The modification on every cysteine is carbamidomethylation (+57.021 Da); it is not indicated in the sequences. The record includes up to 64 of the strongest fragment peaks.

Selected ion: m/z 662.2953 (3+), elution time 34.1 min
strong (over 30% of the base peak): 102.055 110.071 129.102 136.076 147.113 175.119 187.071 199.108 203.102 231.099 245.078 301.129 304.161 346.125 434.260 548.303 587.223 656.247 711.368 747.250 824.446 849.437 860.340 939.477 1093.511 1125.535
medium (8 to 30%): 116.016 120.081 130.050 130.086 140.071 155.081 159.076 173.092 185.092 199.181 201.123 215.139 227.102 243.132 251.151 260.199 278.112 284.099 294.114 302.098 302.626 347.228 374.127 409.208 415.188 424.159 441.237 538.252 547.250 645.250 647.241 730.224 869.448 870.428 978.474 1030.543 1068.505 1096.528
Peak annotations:
y1 +K: 147.113
y2 +L: 260.199
y3 +S: 347.228
y4 +S: 434.260
y5 +N: 548.303
y6 +Y: 711.368
y7 +L: 824.446
y8 +D: 939.477
y9 +E: 1068.505
y10 +G: 1125.535
b2 +YH: 301.129
b5 +GND: 587.223
b5++: 294.114
b6 +C: 747.250
b6++: 374.127
b7 +L: 860.340
y1-H2O: 129.102
y1-NH3: 130.086
b6-NH3: 730.224
internal GE-CO: 159.076
internal GE: 187.071
internal SL: 201.123
internal ED: 245.078
internal YN: 278.112
internal GED: 302.098
internal HGND: 424.159
imm(E): 102.055
imm(H): 110.071
imm(Y): 136.076
Putative IDs:
#1 YHGNDCLGEDLYNSSLK [99%]
Mods: only the fixed ones
Calculated monoisotopic mass: 1983.8633 Da
Explained intensity: 54%
Bonds covered: 13 of 16

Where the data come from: Conditions of this sample: run type: standard. Note that fragmentation was by HCD. Sample: chemically synthesised peptides.